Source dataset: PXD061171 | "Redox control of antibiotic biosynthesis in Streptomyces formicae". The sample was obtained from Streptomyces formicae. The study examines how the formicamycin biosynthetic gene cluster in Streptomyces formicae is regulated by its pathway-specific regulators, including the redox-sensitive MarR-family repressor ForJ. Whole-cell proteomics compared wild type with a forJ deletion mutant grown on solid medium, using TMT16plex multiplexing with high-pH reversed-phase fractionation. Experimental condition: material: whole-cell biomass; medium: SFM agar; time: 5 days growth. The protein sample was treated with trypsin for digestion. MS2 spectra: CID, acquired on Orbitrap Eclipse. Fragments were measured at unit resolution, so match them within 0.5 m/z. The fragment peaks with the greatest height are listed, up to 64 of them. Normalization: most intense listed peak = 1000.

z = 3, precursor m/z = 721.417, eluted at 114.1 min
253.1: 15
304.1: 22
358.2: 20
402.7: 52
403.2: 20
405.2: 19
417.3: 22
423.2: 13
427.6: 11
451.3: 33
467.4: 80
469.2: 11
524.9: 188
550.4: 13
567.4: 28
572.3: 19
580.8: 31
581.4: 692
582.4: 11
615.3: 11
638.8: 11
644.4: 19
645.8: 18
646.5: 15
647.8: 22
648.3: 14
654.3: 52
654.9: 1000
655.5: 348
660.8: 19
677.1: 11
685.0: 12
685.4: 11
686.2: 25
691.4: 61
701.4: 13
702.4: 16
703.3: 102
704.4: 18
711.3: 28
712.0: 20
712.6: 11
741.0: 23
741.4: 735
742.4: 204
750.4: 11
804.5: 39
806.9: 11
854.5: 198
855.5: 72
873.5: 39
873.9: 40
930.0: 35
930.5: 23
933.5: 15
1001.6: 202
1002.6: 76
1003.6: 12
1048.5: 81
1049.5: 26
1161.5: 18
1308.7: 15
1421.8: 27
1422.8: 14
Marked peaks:
304.1	y2
402.7	b5^2
417.3	y3
524.9	b7^2
581.4	b8^2
654.9	b9^2
691.4	b4
703.3	b10-NH3^2
711.3	b10^2
741.4	y6
742.4	y6 13C
804.5	b5
854.5	y7
855.5	y7 13C
873.9	b13^2
930.0	b14^2
1001.6	y8
1002.6	y8 13C
1048.5	b7
1049.5	b7 13C
1308.7	b9
1421.8	b10
1422.8	b10 13C
Candidate: [TMTpro]-ATTLLEDLFLPNLLER (0.99)
Modified residues: a TMTpro tag on the N-terminus; Molecular formula: C93[13C]7H165N21[15N]2O29; Monoisotopic mass: 2161.2319 Da; Protein match: EhpF (KY5_6965c, A0A291QKJ4); Protein positions: 319-334; Precursor neutral mass: 2161.229 Da